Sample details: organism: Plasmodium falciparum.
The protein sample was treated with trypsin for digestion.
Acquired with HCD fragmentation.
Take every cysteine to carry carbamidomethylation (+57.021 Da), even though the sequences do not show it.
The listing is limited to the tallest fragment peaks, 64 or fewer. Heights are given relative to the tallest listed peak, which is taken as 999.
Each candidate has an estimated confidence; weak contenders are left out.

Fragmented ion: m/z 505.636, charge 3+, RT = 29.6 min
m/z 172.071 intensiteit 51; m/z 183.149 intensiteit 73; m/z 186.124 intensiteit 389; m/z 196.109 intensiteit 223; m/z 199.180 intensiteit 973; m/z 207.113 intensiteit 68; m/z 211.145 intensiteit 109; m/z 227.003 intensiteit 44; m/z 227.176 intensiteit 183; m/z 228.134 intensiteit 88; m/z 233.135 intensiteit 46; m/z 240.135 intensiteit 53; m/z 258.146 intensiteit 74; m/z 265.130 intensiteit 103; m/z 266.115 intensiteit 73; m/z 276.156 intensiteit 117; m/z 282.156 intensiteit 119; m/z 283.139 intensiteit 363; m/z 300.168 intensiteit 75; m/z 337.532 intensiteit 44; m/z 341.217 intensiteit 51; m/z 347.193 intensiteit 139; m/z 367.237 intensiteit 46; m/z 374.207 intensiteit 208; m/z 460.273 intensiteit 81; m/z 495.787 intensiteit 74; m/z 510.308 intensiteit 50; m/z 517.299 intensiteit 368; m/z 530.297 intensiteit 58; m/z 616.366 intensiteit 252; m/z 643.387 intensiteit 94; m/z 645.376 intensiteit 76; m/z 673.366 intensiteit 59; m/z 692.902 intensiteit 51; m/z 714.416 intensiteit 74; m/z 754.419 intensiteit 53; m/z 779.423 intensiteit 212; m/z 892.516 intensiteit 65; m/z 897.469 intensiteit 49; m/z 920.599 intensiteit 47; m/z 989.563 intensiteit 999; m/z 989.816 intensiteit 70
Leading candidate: IINGKPLYVGLAEK (confidence 0.99)
Mods: none
Chemical formula: C71H119N17O19
Monoisotopic mass: 1513.8868 Da
Backbone bonds with an ion: 10 of 13
Precursor neutral mass: 1513.886 Da
Ion assignments:
m/z 172.071 intensiteit 51 <internal NG>; m/z 183.149 intensiteit 73 <internal PL-CO>; m/z 186.124 intensiteit 389 <internal GK>; m/z 196.109 intensiteit 223 <?>; m/z 199.180 intensiteit 973 <a2>; m/z 207.113 intensiteit 68 <?>; m/z 211.145 intensiteit 109 <internal PL>; m/z 227.003 intensiteit 44 <?>; m/z 227.176 intensiteit 183 <b2>; m/z 228.134 intensiteit 88 <internal IN>; m/z 233.135 intensiteit 46 <?>; m/z 240.135 intensiteit 53 <?>; m/z 258.146 intensiteit 74 <y2-H2O>; m/z 265.130 intensiteit 103 <?>; m/z 266.115 intensiteit 73 <?>; m/z 276.156 intensiteit 117 <y2>; m/z 282.156 intensiteit 119 <?>; m/z 283.139 intensiteit 363 <?>; m/z 300.168 intensiteit 75 <y6-NH3^2>; m/z 337.532 intensiteit 44 <?>; m/z 341.217 intensiteit 51 <b3>; m/z 347.193 intensiteit 139 <y3>; m/z 367.237 intensiteit 46 <?>; m/z 374.207 intensiteit 208 <internal PLY>; m/z 460.273 intensiteit 81 <y4>; m/z 495.787 intensiteit 74 <?>; m/z 510.308 intensiteit 50 <?>; m/z 517.299 intensiteit 368 <y5>; m/z 530.297 intensiteit 58 <internal PLYVG>; m/z 616.366 intensiteit 252 <y6>; m/z 643.387 intensiteit 94 <?>; m/z 645.376 intensiteit 76 <?>; m/z 673.366 intensiteit 59 <?>; m/z 692.902 intensiteit 51 <y13-NH3^2>; m/z 714.416 intensiteit 74 <?>; m/z 754.419 intensiteit 53 <?>; m/z 779.423 intensiteit 212 <y7>; m/z 892.516 intensiteit 65 <y8>; m/z 897.469 intensiteit 49 <?>; m/z 920.599 intensiteit 47 <?>; m/z 989.563 intensiteit 999 <y9>; m/z 989.816 intensiteit 70 <?>